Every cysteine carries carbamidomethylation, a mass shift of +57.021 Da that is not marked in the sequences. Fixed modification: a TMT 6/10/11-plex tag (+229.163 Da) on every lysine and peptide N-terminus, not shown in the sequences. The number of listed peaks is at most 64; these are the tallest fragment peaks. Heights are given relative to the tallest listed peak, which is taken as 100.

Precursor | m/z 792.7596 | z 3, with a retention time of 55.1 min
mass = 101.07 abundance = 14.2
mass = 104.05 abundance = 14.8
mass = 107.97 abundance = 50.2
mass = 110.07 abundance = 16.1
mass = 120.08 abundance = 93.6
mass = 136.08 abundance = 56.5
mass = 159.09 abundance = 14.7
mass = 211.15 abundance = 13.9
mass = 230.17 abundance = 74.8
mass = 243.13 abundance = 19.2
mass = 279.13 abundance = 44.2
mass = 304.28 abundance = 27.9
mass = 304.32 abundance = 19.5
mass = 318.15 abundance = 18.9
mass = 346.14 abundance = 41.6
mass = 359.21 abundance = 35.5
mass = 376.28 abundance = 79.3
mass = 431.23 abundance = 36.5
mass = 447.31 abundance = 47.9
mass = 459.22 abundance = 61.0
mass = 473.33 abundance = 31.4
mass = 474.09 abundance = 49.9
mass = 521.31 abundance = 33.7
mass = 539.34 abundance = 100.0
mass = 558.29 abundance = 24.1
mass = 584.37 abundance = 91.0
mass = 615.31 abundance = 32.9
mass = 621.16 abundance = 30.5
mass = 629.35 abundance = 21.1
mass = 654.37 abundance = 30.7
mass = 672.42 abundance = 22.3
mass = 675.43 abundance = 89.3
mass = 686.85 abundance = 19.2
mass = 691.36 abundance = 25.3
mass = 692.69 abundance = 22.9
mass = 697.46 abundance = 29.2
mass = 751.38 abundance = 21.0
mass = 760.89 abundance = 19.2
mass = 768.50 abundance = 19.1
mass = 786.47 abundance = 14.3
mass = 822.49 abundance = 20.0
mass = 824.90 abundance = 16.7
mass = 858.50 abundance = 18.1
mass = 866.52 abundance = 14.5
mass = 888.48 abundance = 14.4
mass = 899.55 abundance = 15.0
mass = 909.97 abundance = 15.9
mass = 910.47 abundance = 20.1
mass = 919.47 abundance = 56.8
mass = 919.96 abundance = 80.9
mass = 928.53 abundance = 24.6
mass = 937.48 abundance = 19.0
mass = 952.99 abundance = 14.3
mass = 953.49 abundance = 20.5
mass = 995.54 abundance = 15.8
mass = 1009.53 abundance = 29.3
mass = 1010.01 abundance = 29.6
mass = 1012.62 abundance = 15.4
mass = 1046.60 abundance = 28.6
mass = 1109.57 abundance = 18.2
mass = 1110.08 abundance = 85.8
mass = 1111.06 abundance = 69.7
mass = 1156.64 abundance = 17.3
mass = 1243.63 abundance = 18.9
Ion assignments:
376.28 y1 +K
539.34 y2 +Y
654.37 y3 +D
866.52 y5 +LV
995.54 y6 +E
1243.63 y8 +PE(na)
952.99 y13++
1009.53 y14++ +I
359.21 b1 +E
672.42 b4 +ISL
858.50 b5 +W
751.38 y10-NH3++
101.07 Imm-Q
120.08 Imm-F
136.08 Imm-Y
159.09 Imm-W
230.17 cleaved tag
953.49 y13++ 13C
Sequences that fit:
  EISLWFQPEELVDYK, carrying a sodium ion in place of a proton (+21.982 Da) at an undetermined site, 90%
Protein match: Nucleoside diphosphate kinase A (Nme1, Q05982) | Protein positions: 129-143 | Measured neutral mass: 2375.257 Da

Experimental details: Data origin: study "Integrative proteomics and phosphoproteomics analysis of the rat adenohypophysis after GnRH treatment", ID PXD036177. The sample was prepared from Rattus norvegicus. Conditions of this sample: material: adenohypophysis; multiplexed conditions: negative control and GnRH (gonadorelin) treated. Enzyme: trypsin. The measurements used Q Exactive HF as the mass spectrometer and HCD for fragmentation.